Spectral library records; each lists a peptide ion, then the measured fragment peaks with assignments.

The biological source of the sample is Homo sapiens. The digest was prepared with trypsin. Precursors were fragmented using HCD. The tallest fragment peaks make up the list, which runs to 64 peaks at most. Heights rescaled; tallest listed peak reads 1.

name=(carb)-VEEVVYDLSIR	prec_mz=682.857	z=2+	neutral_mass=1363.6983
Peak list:
120.0804,0.051
136.0761,0.033 immonium Y
143.0451,0.093
143.0815,0.341 b(1)
147.1126,0.051
160.0911,0.034
173.1288,0.033 internal-LS-28
175.1190,0.287 y(1)
180.9282,0.037
183.1132,0.053 internal-LS-18
201.1230,0.147 internal-LS
228.1342,0.063
229.1183,0.114 internal-EV
231.0979,0.072 internal-EE-28
241.0817,0.069 internal-EE-18
244.3426,0.034
249.8243,0.033
250.3811,0.040
259.0919,0.377 internal-EE
259.7479,0.034
261.0899,0.033
265.3360,0.034
272.1238,0.387 b(2)
288.2031,0.088 y(2)
294.1815,0.050
336.7952,0.033
340.1500,0.058 internal-EEV-18
358.1606,0.163 internal-EEV
364.5683,0.036
375.2350,0.107 y(3)
378.1658,0.034 internal-VYD
401.1656,0.533 b(3)
408.9879,0.037
425.2635,0.037
429.2820,0.051
440.2846,0.105
441.1891,0.036
454.2989,0.060
480.1373,0.033
481.2373,0.052
488.3180,0.456 y(4)
500.2352,0.263 b(4)
534.2126,0.033
561.6188,0.033
563.2604,0.034
574.9545,0.033
585.0826,0.035
589.3707,0.038
599.3055,0.112 b(5)
603.3453,0.176 y(5)
758.3408,0.033
766.4080,0.562 y(6)
820.2776,0.039
865.4769,1.000 y(7)
877.3932,0.040 b(7)
932.4510,0.036
936.4526,0.039
964.5458,0.402 y(8)
1015.0831,0.033
1030.1466,0.034
1075.5836,0.054 y(9)-18
1093.5853,0.183 y(9)
1167.3158,0.037
1222.6331,0.129 y(10)
Probability: 99%

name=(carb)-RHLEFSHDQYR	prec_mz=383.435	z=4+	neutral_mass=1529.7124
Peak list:
120.0810,0.479 immonium F
129.1024,0.284
130.0653,0.207
130.0864,0.175
133.5900,0.137
136.0759,0.253 immonium Y
147.1129,0.214
155.0928,0.201
158.0924,0.145 y(1)-17
169.0899,0.241 b(2)(2+)
175.1191,0.366 y(1)
183.1129,0.082
197.1035,0.092 internal-SH-28
199.1807,0.265
200.1146,0.471 b(1)
201.1238,0.140
215.1392,0.229 internal-LE-28
225.0977,0.154 internal-SH
231.1127,0.099
243.1342,0.170 internal-LE
244.0926,0.098 internal-DQ
247.1079,0.189
249.1232,0.178
253.0925,0.083 internal-HD
266.1727,0.160
276.1567,0.118
290.1534,0.234 b(4)(2+)
308.1611,0.423
309.1799,0.157 a(2)
320.1465,0.648 b(2)-17
337.1732,1.000 b(2)
338.1808,0.491 y(2)
352.1723,0.221
359.6670,0.486 y(5)(2+)
363.6871,0.099 b(5)(2+)
365.1531,0.130
367.1966,0.329
372.1660,0.099 internal-FSH
377.8579,0.141
379.1809,0.099 prec-17(4+)
379.4290,0.080 prec-17(4+) 13C
386.2397,0.265
403.1830,0.338 y(6)(2+)
429.7281,0.152
431.7245,0.216
436.6976,0.118
445.2115,0.083
449.2145,0.353 y(3)-17
450.2666,0.138
455.2051,0.093
466.2413,0.734 y(3)
476.7180,0.252 y(7)(2+)
479.2479,0.088
532.2331,0.405 y(8)-18(2+)
541.2383,0.116 y(8)(2+)
562.2754,0.078 b(4)-17
564.2427,0.091 y(4)-17
579.3015,0.236 b(4)
581.2679,0.944 y(4)
652.3406,0.133
703.3377,0.079
718.3255,0.261 y(5)
751.4130,0.118
805.3589,0.280 y(6)
Probability: 99%